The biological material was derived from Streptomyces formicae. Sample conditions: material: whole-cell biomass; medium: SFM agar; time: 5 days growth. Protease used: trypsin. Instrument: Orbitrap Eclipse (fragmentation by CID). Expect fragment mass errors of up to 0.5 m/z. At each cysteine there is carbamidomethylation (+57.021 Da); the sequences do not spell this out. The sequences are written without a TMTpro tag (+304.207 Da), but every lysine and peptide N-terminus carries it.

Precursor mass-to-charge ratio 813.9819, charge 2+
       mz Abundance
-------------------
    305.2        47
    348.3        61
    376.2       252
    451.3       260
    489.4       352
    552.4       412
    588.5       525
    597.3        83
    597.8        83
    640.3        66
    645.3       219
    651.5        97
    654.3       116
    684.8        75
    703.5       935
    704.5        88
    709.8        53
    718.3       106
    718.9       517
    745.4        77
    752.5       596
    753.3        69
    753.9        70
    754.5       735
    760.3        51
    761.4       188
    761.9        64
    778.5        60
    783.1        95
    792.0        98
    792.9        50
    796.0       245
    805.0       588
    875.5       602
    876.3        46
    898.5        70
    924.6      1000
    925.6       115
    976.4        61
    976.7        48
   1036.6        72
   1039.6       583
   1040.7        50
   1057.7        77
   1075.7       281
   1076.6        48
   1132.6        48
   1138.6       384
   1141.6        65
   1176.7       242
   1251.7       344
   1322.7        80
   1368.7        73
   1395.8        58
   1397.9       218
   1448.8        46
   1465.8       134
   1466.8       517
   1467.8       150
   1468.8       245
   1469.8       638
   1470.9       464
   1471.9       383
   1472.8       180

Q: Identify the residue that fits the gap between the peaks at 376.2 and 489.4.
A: Observed difference: 113.2. Matching residue: leucine or isoleucine (L/I). Residue mass: 113.1.

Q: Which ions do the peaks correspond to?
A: 451.3 = y1; 552.4 = y2; 651.5 = y3; 752.5 = y4; 924.6 = y6; 1039.6 = y7; 1138.6 = y8; 1251.7 = y9; 376.2 = b1; 489.4 = b2; 588.5 = b3; 703.5 = b4; 875.5 = b6; 976.7 = b7; 1075.7 = b8; 1176.7 = b9; 1057.7 = b8-H2O; 348.3 = a1; 805.0 = parent-H2O++; 704.5 = b4 iso1; 753.3 = y4 iso1; 925.6 = y6 iso1; 1040.7 = y7 iso1; 1076.6 = b8 iso1

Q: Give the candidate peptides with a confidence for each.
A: ALVDGDTVTK
Confidence: 0.99
Close rivals: none